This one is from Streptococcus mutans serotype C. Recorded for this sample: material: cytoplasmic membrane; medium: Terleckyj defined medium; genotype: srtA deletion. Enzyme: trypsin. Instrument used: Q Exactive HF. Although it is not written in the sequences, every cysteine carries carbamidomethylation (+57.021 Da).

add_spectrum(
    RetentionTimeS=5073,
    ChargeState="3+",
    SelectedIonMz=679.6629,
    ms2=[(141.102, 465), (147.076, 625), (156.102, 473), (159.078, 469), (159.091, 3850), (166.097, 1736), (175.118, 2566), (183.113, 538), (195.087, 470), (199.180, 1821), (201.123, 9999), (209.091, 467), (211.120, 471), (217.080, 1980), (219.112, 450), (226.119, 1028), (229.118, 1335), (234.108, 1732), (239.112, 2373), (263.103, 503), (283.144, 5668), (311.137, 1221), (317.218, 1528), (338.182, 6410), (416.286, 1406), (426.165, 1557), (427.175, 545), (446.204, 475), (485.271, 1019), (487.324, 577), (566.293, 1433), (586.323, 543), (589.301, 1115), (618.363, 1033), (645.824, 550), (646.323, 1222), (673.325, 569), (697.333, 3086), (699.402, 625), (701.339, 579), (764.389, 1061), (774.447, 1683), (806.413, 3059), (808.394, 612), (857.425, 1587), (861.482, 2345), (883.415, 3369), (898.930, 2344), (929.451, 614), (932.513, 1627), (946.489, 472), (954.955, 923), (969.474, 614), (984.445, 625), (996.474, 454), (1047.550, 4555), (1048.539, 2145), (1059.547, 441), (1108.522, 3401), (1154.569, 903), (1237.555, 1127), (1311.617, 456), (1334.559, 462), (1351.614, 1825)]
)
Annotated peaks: 175.118 = y1+, 338.182 = y2+, 566.293 = y4+, 697.333 = y5+, 883.415 = y6+, 1108.522 = y8+, 1237.555 = y9+, 1351.614 = y10+, 229.118 = b2+, 929.451 = b8+, 1154.569 = b10+, 201.123 = a2+, 217.080 = internal SE, 226.119 = internal PQ, 485.271 = internal EIKN, 159.091 = imm W
Best candidate: DISEIKNEPQWMLDYR
Certainty: very high
Lower-ranked matches: none
Modified residues: none
Chemical formula: C90H137N23O29S
Calculated monoisotopic mass: 2035.9673 Da
Precursor mass error: -0.2 ppm
Bonds covered: 9 of 15
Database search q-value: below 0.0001
Protein match: FeS assembly protein SufB (SMU_1293c, Q8DTP0)